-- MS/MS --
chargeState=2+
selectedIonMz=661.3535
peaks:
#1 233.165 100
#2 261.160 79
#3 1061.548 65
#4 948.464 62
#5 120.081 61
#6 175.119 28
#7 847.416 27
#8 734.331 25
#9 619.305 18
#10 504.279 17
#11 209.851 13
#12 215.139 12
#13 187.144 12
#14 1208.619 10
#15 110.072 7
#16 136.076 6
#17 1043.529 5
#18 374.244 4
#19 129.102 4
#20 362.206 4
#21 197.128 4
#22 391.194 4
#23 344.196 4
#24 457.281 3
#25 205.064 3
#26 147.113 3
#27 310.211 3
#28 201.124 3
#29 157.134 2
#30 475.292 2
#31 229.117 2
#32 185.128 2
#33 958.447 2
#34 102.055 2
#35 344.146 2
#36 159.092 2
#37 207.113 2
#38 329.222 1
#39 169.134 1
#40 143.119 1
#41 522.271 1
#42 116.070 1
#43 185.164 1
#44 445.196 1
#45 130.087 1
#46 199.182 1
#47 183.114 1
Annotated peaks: 175.119: y1, 391.194: y3, 504.279: y4, 619.305: y5, 734.331: y6, 847.416: y7, 948.464: y8, 1061.548: y9, 1208.619: y10, 261.160: b2, 374.244: b3, 475.292: b4, 1043.529: y9-H2O, 522.271: y9-H2O^2, 457.281: b4-H2O, 233.165: a2, 187.144: int LT-CO, 197.128: int LT-H2O, 201.124: int LD-CO, 215.139: int LT, 229.117: int LD, 344.146: int LDD, 344.196: int FLT-H2O, 362.206: int FLT, 445.196: int TLDD, 120.081: F immonium
Candidate: IFLTLDDLTDR
Confidence: confident
Runners-up: n/a
Modified residues: none
Chemical formula: C59H96N14O20
Precursor mass error: -0.1 ppm
Matched intensity: 90%
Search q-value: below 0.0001
Precursor neutral mass: 1320.692 Da

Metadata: Sampled organism(s): Bacillus subtilis subsp. subtilis str. 168. The sample: strain: 168. Protease for the digest: trypsin. MS instrument: Q Exactive.